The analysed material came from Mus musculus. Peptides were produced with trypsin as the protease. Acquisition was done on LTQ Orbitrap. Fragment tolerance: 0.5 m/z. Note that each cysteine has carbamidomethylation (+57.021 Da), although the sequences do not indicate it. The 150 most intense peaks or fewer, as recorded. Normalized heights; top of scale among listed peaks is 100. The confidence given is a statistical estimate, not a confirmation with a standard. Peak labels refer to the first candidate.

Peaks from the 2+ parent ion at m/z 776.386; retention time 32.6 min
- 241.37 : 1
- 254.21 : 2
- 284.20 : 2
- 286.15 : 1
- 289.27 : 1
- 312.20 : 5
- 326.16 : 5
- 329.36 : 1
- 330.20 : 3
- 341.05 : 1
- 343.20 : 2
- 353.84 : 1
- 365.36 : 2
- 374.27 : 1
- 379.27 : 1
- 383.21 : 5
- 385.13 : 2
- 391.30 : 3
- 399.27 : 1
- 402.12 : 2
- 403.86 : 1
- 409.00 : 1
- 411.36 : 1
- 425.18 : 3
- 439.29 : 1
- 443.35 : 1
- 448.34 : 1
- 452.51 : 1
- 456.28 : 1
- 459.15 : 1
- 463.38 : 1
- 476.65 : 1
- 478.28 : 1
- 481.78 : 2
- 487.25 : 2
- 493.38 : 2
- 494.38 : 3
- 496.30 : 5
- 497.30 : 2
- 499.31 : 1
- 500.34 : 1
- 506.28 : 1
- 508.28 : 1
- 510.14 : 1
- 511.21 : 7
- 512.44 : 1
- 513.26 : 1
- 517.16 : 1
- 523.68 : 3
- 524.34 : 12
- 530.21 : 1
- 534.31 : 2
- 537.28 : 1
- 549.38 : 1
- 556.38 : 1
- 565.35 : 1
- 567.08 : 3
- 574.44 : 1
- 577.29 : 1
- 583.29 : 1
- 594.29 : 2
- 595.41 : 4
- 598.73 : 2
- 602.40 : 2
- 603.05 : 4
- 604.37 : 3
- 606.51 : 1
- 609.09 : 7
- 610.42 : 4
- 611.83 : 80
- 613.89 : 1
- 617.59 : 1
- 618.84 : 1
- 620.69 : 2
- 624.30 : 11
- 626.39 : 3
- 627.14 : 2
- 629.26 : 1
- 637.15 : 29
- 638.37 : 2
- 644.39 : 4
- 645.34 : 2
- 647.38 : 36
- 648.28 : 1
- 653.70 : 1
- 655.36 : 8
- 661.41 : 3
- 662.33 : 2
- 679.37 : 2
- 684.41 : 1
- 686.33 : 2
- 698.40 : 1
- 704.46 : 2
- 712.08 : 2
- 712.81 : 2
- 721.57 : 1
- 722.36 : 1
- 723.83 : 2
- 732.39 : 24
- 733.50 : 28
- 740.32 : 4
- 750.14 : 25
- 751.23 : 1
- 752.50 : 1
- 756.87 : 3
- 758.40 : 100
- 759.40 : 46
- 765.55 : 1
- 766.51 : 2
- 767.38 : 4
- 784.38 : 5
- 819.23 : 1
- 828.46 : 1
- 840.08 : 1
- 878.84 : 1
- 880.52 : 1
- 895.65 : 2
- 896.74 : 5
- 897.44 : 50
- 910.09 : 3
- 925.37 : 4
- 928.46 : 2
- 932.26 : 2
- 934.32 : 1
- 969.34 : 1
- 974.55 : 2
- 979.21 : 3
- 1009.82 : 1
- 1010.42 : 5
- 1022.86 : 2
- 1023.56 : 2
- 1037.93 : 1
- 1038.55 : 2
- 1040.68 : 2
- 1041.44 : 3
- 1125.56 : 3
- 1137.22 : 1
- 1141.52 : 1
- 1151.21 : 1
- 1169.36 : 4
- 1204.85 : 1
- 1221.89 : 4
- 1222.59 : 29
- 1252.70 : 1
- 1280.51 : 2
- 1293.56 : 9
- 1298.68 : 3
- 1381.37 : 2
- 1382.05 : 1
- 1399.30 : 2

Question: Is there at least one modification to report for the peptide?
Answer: Yes, it bears a heavy SILAC label on K13.

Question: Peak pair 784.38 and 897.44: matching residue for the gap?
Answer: Observed 113.06, residue mass 113.08, matched to leucine or isoleucine (L/I).

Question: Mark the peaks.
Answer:
mz,ion
312.20,b3-H2O
330.20,b3
383.21,y3
511.21,y4
524.34,b5-H2O
611.83,y10^2
624.30,y5
637.15,b6-H2O
647.38,y11^2
655.36,b6
740.32,a7
784.38,y6
897.44,y7
1010.42,y8
1023.56,b9-H2O
1041.44,b9
1125.56,y9
1169.36,b10
1222.59,y10
1293.56,y11
1298.68,b11

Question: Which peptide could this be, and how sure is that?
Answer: EEAPDILCLQETK[Label:13C(6)]
Assignment confidence: firm

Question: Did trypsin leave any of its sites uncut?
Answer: Count: 0.

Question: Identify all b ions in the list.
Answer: b3, b6, b9, b10 and b11.

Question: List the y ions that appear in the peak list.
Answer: y3, y4, y5, y6, y7, y8, y9, y10 and y11.